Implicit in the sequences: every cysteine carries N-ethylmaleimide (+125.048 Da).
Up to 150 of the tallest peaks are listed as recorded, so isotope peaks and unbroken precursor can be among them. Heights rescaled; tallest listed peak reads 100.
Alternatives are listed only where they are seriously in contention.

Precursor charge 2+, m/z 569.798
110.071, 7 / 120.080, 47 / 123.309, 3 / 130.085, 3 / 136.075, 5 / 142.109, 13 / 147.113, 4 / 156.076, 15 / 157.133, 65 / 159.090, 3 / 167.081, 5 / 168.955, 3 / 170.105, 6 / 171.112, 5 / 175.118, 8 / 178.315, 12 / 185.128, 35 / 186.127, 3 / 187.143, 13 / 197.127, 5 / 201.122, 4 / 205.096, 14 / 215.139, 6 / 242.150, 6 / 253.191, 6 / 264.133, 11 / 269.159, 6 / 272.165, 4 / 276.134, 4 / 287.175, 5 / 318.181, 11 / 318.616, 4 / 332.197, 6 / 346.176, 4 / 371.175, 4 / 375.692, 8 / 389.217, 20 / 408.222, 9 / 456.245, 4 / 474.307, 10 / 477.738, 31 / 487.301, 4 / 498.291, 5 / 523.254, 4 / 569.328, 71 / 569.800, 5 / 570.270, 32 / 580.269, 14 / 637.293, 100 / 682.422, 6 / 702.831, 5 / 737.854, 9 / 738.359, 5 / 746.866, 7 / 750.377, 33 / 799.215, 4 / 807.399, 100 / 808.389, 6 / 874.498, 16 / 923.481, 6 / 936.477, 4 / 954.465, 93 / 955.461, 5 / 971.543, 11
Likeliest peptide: ALFGLGGDNFK
ID confidence: 0.99
Modified residues: none
Backbone bonds with an ion: 8 of 10
Peaks accounted for: 120.080 immonium F; 130.085 y1-NH3; 147.113 y1; 157.133 a2; 171.112 internal GL; 185.128 b2; 205.096 internal FG; 318.181 internal LFG; 332.197 b3; 375.692 y7++; 389.217 b4; 408.222 y3; 477.738 y9++; 523.254 y4; 569.800 prec++; 580.269 y5; 637.293 y6; 750.377 y7; 807.399 y8; 954.465 y9; 955.461 y9 isotope

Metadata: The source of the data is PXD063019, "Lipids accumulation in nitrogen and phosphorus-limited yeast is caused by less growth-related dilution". The study's record names Yarrowia lipolytica and Rhodotorula toruloides. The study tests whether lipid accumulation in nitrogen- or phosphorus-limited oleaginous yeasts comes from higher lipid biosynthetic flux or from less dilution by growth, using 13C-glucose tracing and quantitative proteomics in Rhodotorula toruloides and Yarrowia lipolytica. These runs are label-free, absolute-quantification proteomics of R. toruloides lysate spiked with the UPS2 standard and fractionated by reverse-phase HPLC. Experimental condition: strain: IFO0880; material: cells; method: label-free data-dependent acquisition, Orbitrap Fusion Lumos. enzyme=trypsin. Fragment ions were generated by HCD.